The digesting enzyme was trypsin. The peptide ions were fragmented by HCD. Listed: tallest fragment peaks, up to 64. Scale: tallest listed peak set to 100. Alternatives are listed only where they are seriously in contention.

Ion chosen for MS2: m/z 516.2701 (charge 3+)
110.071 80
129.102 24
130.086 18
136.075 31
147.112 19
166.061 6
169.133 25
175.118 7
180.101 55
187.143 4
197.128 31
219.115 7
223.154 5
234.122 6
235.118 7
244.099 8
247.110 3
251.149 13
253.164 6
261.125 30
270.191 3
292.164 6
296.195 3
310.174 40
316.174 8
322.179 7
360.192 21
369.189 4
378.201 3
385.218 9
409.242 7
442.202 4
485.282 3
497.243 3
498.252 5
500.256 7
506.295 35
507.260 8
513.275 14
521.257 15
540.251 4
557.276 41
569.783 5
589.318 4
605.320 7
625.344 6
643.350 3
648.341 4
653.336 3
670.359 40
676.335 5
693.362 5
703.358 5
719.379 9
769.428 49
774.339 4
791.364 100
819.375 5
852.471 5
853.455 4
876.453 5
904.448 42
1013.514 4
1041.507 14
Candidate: LRDQYDLHPVYK
Est. probability: 99%
Modified residues: none
Chemical formula: C71H107N19O20
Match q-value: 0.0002
Marked peaks:
y1	147.112
y2	310.174
y3	409.242
y4	506.295
y5	643.350
y5++	322.179
b2	270.191
b3	385.218
b4	513.275
b5	676.335
b6	791.364
b7	904.448
b8	1041.507
b8++	521.257
b9++	569.783
y1-H2O	129.102
y1-NH3	130.086
y2-H2O	292.164
y7-H2O	853.455
b2-NH3	253.164
b6-NH3	774.339
a4	485.282
a5	648.341
a7	876.453
a8	1013.514
int PV-CO	169.133
int PV	197.128
int LH-CO	223.154
int HP	235.118
int LH	251.149
H immonium	110.071
Y immonium	136.075
Likely interfering peptide: IM[Oxidation]VLGGGPNR [z=2] - y1 175.118, b2 261.125, b3 360.192, y5 500.256, y6 557.276, y7 670.359, y8 769.428